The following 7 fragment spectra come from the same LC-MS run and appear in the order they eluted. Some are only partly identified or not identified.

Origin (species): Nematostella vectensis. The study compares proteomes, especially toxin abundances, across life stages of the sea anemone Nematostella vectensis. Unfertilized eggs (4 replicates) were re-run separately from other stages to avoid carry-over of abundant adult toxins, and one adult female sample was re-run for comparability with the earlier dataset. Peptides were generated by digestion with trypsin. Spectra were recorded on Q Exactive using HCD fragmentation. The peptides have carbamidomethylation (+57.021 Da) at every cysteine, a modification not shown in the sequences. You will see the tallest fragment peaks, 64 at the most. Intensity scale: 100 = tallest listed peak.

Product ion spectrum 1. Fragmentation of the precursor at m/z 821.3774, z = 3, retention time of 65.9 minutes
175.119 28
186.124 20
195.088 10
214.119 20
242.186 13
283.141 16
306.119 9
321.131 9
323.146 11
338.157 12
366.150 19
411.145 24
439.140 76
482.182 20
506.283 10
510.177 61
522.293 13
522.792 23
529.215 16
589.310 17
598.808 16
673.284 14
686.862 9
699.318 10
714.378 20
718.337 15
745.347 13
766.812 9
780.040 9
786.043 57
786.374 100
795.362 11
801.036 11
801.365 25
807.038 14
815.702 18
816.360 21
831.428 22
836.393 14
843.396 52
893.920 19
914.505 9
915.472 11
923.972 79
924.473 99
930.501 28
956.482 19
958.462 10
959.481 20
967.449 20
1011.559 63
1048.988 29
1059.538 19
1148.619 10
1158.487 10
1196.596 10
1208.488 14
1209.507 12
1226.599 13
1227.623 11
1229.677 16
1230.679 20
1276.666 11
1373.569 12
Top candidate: (+43.01)-QGHYFTPYNDHEVLEGNKDR (fair)
Neutral mass: 2461.110 Da
Peak annotations:
mz,ion
175.119,y1
338.157,a3
366.150,b3
529.215,b4
589.310,y5
598.808,y10++
718.337,y6
745.347,y18+++
766.812,b12++
815.702,p-NH3+++
816.360,b13++
831.428,y7
843.396,y14++
893.920,y15++
930.501,y8
958.462,y16-H2O++
967.449,y16++
1048.988,y17++
1059.538,y9
1196.596,y10

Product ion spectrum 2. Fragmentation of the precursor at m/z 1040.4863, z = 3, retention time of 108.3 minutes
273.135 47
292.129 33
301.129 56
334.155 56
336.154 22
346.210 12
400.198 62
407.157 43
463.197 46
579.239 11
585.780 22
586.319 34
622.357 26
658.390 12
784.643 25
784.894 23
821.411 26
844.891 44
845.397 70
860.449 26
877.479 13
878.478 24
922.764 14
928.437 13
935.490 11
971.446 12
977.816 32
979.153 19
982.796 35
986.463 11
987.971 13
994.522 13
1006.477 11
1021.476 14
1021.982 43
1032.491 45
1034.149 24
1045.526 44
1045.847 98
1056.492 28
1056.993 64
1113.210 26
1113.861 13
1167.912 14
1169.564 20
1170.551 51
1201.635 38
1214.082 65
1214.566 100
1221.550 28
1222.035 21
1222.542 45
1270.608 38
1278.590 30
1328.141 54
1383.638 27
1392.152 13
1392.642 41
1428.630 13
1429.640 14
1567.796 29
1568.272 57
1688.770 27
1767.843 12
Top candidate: TAYQDLSNLAAECEKDLSDKEDYIQAK picked at isotope +1 (good)
Calculated monoisotopic mass: 3117.4448 Da
Protein's organism: Nematostella vectensis
Neutral mass: 3118.437 Da (M+1 peak)
Peak annotations:
mz,ion
336.154,b3
346.210,y3
407.157,internal YQD
579.239,b5
622.357,y5
928.437,y24+++
982.796,y25+++
994.522,y8
1006.477,b9
1021.476,y17++
1021.982,y17++ iso1
1034.149,p-H2O+++
1056.993,y18++
1170.551,y20++
1214.082,y21++
1270.608,y22++
1328.141,y23++
1383.638,y24-NH3++
1392.152,y24++

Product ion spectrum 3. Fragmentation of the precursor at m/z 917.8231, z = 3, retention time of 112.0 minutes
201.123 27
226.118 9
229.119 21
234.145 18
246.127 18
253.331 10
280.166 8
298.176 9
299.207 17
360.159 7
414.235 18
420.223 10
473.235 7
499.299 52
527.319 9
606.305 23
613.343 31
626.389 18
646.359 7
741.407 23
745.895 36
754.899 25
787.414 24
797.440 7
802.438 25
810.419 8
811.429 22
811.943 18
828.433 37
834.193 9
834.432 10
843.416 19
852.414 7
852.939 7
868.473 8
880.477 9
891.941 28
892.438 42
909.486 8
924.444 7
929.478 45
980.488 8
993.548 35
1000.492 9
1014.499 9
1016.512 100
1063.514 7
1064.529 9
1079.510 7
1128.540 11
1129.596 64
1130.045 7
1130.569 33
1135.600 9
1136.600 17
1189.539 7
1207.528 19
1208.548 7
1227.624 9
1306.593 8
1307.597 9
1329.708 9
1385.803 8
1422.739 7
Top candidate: EAFKHPAVIPSLMSILSTSQNPQVR picked at isotope +1 (firm)
Calculated monoisotopic mass: 2749.4585 Da
Protein's organism: Nematostella vectensis
Neutral mass: 2750.447 Da (M+1 peak)
Peak annotations:
mz,ion
201.123,internal SL
226.118,internal PQ
280.166,internal IPS-H2O
298.176,internal IPS
499.299,y4
613.343,y5
741.407,y6
745.895,b14-H2O++
754.899,b14++
787.414,y14++
802.438,b15-H2O++
810.419,y7-H2O
811.429,b15++
828.433,y7
880.477,b8
929.478,y8
993.548,b9
1016.512,y9
1129.596,y10
1329.708,y12

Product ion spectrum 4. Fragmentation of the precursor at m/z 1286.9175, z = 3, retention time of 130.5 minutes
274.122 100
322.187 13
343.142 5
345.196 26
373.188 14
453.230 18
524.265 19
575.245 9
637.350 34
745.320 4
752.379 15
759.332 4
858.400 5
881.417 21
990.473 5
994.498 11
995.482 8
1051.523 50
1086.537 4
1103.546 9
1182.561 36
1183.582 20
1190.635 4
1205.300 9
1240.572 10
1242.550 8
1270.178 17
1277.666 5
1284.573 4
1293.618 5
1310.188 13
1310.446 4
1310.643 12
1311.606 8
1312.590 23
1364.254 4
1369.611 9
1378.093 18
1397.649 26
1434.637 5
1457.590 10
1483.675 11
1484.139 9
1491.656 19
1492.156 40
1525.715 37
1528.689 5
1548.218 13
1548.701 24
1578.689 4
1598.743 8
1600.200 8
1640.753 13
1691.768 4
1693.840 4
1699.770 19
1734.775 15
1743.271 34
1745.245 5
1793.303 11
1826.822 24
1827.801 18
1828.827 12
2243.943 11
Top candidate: MAAVSDSTINIMGSHVGCSIGEDGASQMGLEDLAMFR picked at isotope +1 (firm)
Calculated monoisotopic mass: 3856.7199 Da
Protein's organism: Nematostella vectensis
Neutral mass: 3857.731 Da (M+1 peak)
Peak annotations:
mz,ion
274.122,b3
322.187,y2
345.196,a4
373.188,b4
453.230,y3
524.265,y4
575.245,b6
637.350,y5
745.320,b8-H2O
752.379,y6
858.400,b9-H2O
881.417,y7
990.473,b10
994.498,y8
1051.523,y9
1103.546,b11
1182.561,y10
1240.572,y23++
1293.618,y11-NH3
1310.643,y11
1312.590,y25++
1369.611,y26-NH3++
1378.093,y26++
1397.649,y12
1434.637,y27++
1491.656,y28++
1492.156,y28++ iso1
1525.715,y14
1548.218,y29++
1598.743,y30++
1640.753,y15
1699.770,y32++
1734.775,y33-NH3++
1743.271,y33++
1826.822,y17
2243.943,y21

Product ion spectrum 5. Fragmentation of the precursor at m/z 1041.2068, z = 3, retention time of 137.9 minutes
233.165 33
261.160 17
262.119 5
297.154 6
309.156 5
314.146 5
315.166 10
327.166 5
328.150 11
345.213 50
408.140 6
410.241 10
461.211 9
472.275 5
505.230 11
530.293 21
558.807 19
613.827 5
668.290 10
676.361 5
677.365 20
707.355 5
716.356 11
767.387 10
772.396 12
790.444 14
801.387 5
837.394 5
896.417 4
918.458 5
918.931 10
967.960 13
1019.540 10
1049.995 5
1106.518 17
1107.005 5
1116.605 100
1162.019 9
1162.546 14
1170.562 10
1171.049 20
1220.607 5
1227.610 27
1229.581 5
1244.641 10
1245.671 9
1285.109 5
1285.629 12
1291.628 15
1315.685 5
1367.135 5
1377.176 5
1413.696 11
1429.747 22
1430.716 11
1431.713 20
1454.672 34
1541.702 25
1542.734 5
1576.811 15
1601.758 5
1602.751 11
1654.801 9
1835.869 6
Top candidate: LASSLFGPITNENSLFGGAQPTQLFGQPTK picked at isotope +1 (good)
Calculated monoisotopic mass: 3119.5928 Da
Protein's organism: Nematostella vectensis
Neutral mass: 3120.599 Da (M+1 peak)
Peak annotations:
mz,ion
233.165,internal LF-CO
261.160,internal LF
262.119,internal FGG
297.154,internal AQP
309.156,internal QPT-H2O
314.146,internal GGAQ
315.166,internal NSL
327.166,internal QPT
345.213,y3
472.275,b5
530.293,y5
558.807,y10++
613.827,y11-H2O++
676.361,b7
677.365,y6
790.444,y7
1019.540,y9
1116.605,y10
1315.685,y12
1413.696,b14-H2O
1429.747,y14
1431.713,b14
1576.811,y15

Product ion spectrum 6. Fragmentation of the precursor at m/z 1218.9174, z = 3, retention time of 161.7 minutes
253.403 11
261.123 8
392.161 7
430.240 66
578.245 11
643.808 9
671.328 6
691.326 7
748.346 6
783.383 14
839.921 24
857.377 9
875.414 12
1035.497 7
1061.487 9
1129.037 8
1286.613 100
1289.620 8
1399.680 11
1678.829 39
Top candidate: no reliable match
Neutral mass: 3653.730 Da

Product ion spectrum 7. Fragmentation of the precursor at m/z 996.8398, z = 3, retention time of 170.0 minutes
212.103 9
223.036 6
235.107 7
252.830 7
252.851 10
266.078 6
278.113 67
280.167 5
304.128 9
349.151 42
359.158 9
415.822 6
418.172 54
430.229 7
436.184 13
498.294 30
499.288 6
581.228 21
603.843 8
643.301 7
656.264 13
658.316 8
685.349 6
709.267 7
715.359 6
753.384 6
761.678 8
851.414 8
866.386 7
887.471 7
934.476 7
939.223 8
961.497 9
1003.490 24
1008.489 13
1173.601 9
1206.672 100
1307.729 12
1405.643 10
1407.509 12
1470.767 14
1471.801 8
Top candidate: (+43.01)-AYASYGFTTVTELAYTPNPPVDEIVVK (tentative)
Neutral mass: 2987.498 Da
Peak annotations:
mz,ion
212.103,internal PN
235.107,internal YA
278.113,b2
349.151,b3
418.172,b4-H2O
436.184,b4
498.294,y9++
581.228,b5-H2O
603.843,y11++
656.264,b6
934.476,y17-NH3++
1206.672,y11
1307.729,y12
1470.767,y13